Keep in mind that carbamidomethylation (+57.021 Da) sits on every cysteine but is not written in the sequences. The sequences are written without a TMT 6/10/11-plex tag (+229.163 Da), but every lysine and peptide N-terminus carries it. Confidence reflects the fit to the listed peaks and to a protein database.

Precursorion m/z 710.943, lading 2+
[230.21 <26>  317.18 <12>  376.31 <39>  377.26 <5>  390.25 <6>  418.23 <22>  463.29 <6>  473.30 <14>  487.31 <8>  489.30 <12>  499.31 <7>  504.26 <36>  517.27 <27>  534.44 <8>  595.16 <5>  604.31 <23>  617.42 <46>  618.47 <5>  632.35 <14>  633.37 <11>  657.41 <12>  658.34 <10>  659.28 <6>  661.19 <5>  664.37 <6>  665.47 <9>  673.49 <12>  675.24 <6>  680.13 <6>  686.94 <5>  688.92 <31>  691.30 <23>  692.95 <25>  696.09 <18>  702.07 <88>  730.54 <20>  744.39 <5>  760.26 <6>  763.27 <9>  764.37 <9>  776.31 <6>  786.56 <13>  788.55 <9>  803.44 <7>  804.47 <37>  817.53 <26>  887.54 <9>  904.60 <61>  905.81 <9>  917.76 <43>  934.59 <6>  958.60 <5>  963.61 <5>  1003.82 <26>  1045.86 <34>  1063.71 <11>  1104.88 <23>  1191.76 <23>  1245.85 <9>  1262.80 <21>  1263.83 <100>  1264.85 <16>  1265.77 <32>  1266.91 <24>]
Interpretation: STVSSLLQK (99%)
Mods: only the fixed ones | Elemental formula: C57[13C]8H115N13[15N]2O19 | Bonds covered: 8 of 8 | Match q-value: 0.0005 | Protein match: BPI fold-containing family A member 2 (BPIFA2, Q96DR5) | Position in protein: 206-214 | Taxon: Homo sapiens | Measured neutral mass: 1419.871 Da | Order not fixed by the main ion series: none
Matched peaks:
y1	376.31
y2	504.26
y3	617.42
y4	730.54
y5	817.53
y6	904.60
b1	317.18
b2	418.23
b3	517.27
b4	604.31
b5	691.30
b6	804.47
y2-NH3	487.31
y6-NH3	887.54
b3-H2O	499.31
b6-H2O	786.56
a2	390.25
a3	489.30
precursor-H2O++	702.07
y1 iso1	377.26
y3 iso1	618.47

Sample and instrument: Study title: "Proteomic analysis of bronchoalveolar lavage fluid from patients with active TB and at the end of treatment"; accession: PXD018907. Sample origin: Homo sapiens. Recorded for this sample: material: bronchoalveolar lavage fluid supernatant; mixed groups: active TB pretreatment and end of treatment in one TMT set; extract: albumin and IgG depleted, C18 StageTip fractionated peptides; fraction: fraction 8. Digestion was done with trypsin. The instrument was Orbitrap Fusion Lumos, and the fragmentation method was CID. Expect fragment mass errors of up to 0.5 m/z.